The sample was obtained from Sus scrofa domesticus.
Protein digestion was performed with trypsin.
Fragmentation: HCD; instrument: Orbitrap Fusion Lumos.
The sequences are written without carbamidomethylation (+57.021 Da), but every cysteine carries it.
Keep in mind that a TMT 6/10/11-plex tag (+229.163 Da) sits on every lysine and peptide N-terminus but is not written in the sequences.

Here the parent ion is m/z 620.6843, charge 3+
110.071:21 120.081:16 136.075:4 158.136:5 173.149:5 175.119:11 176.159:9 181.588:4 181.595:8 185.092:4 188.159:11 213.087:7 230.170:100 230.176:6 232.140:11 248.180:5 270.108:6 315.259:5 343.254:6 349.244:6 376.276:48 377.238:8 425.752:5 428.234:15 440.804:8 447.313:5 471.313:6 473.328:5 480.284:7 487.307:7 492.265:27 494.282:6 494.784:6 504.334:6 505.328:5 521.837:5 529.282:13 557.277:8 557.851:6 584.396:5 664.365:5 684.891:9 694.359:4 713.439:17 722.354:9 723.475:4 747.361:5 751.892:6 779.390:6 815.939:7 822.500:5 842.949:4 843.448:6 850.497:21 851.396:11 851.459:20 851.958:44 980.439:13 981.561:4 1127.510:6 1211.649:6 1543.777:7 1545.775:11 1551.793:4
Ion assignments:
imm F	120.08
whole tag	230.17
a1	349.24
y1	376.28
b1	377.24
y3^2	440.80
b2	492.27
y4^2	505.33
y7^2	684.89
a4	694.36
b4	722.35
b5	851.40
b6	980.44
b7	1127.51
Plausible peptides:
* FDTEEEFKK: near certain, 99%
Error: +1.4 ppm
Backbone bonds with an ion: 7 of 8
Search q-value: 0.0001
Measured neutral mass: 1859.031 Da
Probably mixed in: IQLEHHISPGDFPDCQK, charge 4, m/z 620.58; its peaks: b2 471.31, y2 504.33, b3 584.40, y3 664.37, b4 713.44, y4 779.39, b5 850.50